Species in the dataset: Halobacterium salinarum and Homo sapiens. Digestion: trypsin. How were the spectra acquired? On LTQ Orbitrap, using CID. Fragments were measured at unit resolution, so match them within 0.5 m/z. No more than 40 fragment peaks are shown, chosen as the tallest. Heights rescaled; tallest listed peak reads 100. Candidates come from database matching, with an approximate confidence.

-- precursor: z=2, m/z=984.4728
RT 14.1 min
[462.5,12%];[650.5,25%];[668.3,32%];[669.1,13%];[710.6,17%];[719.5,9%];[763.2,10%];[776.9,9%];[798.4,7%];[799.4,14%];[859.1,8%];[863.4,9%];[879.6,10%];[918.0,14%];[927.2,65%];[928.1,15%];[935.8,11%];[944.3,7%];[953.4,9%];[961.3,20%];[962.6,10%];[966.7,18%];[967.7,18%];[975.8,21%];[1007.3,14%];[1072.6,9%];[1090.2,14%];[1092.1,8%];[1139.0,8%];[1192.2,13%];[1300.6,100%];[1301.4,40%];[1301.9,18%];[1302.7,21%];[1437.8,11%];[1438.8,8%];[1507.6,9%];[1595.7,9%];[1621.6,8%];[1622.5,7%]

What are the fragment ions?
{"1300.6": "y12", "927.2": "y18++", "1301.4": "y12 M+1", "668.3": "b7", "961.3": "y9", "1090.2": "y10", "1007.3": "b10", "918.0": "y18-H2O++", "1192.2": "b12", "1437.8": "y13", "763.2": "y14++", "1507.6": "y14-NH3", "1595.7": "y15", "719.5": "y13++", "1438.8": "y13 M+1", "1621.6": "b16", "798.4": "y15++", "944.3": "y9-NH3", "1622.5": "b16 M+1"}

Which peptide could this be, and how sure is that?
  DGTVASHPIEGQSQVDATR: high

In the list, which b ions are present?
b7, b10, b12 and b16.

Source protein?
Isopentenyl-diphosphate Delta-isomerase (idi, Q9HP40, Halobacterium salinarum), residues 89 to 107; it is shared, with other genes numbering 1.